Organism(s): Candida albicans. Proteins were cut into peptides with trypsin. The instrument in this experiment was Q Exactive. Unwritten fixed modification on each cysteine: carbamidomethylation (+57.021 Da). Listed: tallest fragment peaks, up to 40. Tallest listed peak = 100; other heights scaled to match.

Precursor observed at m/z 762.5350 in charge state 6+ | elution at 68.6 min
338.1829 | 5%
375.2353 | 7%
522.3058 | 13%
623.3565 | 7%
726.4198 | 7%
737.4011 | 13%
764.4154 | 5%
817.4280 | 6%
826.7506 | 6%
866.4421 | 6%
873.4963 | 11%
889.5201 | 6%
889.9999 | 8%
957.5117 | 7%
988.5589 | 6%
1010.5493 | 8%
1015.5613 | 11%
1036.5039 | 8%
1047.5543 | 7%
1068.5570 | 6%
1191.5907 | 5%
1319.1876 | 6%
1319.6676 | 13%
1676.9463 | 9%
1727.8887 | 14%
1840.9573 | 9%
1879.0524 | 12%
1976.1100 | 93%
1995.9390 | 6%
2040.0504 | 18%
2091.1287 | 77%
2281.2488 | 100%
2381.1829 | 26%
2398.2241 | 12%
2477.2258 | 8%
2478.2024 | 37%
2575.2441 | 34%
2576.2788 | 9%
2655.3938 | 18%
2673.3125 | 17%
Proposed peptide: SIHNSFSAPHSFVDEDKPPPPPDRDDKDDGLFHFVGYIFK - 60%
Fragment ions: b3 = 338.18; y6 = 726.42; y21 3+ = 826.75; y7 = 873.50; y8 = 1010.55; y17 2+ = 1036.50; b18 = 1995.94; y20 = 2381.18; y21 = 2478.20; y22 = 2575.24